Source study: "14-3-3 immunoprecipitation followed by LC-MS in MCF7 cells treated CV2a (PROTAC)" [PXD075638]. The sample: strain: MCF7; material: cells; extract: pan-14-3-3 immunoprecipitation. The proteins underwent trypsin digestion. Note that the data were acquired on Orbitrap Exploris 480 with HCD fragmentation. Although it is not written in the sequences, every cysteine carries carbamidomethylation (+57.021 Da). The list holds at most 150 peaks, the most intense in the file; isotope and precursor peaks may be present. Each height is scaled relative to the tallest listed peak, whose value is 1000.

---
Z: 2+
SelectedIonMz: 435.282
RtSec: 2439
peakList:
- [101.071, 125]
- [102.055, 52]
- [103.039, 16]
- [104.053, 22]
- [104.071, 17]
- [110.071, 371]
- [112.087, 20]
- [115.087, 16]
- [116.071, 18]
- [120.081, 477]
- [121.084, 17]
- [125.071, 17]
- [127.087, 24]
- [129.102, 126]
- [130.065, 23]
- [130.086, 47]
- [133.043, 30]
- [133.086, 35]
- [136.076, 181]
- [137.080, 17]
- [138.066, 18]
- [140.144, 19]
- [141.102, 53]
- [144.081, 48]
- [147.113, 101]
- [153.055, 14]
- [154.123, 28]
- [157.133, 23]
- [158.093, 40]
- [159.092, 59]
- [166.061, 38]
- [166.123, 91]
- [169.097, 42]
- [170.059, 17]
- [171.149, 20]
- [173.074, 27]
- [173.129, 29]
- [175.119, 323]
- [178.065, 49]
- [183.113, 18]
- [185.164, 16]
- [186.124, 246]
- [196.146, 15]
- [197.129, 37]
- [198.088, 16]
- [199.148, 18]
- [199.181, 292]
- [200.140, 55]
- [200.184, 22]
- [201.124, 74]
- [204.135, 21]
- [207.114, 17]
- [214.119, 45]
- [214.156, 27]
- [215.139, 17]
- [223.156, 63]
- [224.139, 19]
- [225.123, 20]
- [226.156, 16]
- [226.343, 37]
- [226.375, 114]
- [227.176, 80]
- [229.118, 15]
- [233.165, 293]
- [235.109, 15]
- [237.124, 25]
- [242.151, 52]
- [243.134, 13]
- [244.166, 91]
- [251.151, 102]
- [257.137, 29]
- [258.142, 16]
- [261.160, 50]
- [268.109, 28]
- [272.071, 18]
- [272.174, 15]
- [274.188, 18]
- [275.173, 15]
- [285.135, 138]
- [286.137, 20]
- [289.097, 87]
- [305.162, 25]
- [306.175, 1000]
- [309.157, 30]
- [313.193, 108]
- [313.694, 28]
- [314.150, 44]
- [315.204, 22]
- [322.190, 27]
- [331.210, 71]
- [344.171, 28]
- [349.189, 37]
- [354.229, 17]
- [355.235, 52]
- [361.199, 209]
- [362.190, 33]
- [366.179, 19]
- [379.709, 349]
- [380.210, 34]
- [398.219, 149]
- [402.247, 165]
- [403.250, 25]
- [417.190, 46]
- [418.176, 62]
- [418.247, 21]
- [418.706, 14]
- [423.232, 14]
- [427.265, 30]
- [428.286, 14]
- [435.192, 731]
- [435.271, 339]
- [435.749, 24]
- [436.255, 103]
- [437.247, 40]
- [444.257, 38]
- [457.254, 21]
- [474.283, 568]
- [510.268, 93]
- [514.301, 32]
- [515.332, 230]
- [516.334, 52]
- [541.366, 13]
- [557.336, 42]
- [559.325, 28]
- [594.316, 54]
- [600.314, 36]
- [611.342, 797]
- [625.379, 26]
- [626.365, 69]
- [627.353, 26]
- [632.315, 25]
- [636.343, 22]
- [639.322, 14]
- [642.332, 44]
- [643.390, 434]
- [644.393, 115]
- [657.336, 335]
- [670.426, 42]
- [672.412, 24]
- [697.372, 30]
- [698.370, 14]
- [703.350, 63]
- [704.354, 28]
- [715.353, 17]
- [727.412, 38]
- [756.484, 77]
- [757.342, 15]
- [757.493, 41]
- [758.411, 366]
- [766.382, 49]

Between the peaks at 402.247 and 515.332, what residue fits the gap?
The step is 113.085; leucine or isoleucine (L/I) has residue mass 113.084 and matches it.

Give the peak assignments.
y1 +R = 175.119, y2 +V = 274.188, y3 +G = 331.210, y4 +A = 402.247, y5 +L = 515.332, y6 +Q = 643.390, b2 +LL = 227.176, b3 +Q = 355.235, y1-NH3 = 158.093, y6-NH3 = 626.365, a2 = 199.181, imm Q = 101.071, imm R-NH3 = 112.087, a2 13C = 200.184, y4 13C = 403.250, y5 13C = 516.334, y6 13C = 644.393

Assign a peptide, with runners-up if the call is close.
{"LLQLAGVR": "99%"}

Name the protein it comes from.
Autophagy-related protein 2 homolog A (ATG2A, Q2TAZ0), residues 226 to 233.

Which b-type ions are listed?
b2 and b3.

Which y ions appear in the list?
y1, y2, y3, y4, y5 and y6.

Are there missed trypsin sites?
Count: 0.